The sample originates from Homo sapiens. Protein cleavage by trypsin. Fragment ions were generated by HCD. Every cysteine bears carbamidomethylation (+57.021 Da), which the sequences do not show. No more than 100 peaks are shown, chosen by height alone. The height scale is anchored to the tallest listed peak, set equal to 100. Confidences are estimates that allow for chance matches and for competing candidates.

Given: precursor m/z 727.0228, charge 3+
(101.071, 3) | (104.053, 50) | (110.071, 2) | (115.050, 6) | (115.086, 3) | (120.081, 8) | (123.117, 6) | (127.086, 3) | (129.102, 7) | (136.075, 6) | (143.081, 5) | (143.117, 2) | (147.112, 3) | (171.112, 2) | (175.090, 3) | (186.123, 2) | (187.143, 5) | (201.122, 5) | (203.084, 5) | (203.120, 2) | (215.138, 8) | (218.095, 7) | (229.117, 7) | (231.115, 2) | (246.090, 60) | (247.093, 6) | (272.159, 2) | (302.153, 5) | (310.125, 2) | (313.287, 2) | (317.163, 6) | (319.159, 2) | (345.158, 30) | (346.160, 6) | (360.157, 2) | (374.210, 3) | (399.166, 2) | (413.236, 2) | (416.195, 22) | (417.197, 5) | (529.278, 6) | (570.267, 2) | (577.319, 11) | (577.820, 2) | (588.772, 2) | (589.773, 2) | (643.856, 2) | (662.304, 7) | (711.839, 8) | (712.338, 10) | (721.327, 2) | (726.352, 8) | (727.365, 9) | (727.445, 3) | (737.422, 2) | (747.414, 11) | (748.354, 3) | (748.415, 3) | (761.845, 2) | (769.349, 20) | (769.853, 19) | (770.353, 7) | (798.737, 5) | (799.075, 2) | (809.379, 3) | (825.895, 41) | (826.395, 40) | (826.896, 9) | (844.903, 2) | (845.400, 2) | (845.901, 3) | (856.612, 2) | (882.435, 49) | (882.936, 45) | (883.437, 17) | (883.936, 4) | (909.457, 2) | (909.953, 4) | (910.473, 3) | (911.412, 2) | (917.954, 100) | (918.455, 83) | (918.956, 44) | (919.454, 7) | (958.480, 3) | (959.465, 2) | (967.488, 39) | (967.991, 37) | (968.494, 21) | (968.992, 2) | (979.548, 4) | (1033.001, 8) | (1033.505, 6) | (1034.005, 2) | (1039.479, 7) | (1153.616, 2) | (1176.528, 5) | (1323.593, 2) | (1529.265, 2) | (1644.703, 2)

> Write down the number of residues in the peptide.
19 residues in total.

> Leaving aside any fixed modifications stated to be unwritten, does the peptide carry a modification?
Yes, the peptide has carbamylation on the N-terminus.

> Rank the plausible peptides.
1) [+43.0058]-AMVALIDVFHQYSGREGDK | 99%

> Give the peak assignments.
- y16++, 917.954
- y16++ isotope, 918.455
- b2, 246.090
- imm(M), 104.053
- y15++, 882.435
- y15++ isotope, 882.936
- y16++ 2nd isotope, 918.956
- y14++, 825.895
- y14++ isotope, 826.395
- y17++, 967.488
- y17++ isotope, 967.991
- b3, 345.158
- b4, 416.195
- y17++ 2nd isotope, 968.494
- y13++, 769.349
- y13++ isotope, 769.853
- y15++ 2nd isotope, 883.437
- y12++ isotope, 712.338
- y14++ 2nd isotope, 826.896
- y18++, 1033.001
- y12++, 711.839
- imm(F), 120.081
- y16++ 3rd isotope, 919.454
- y1-H2O, 129.102
- y13++ 2nd isotope, 770.353
- internal ID, 229.117
- y9, 1039.479
- y11++, 662.304
- a2, 218.095
- b5, 529.278
- imm(Y), 136.075
- y18++ isotope, 1033.505
- b1, 115.050
- b3 isotope, 346.160
- b2 isotope, 247.093
- a3, 317.163
- y10, 1176.528
- internal MVA, 302.153
- internal ID-CO, 201.122
- b4 isotope, 417.197
- y15++ 3rd isotope, 883.936
- imm(Q), 101.071
- y7, 748.354
- y1, 147.112
- y17-H2O++, 958.480
- y11, 1323.593
- internal ALID, 413.236
- y3, 319.159
- internal VA-CO, 143.117
- y10++, 588.772
- internal MV, 231.115
- internal VA, 171.112
- y18++ 2nd isotope, 1034.005
- imm(H), 110.071
- y8, 911.412
- internal MV-CO, 203.120
- y17++ 3rd isotope, 968.992
- b17++, 959.465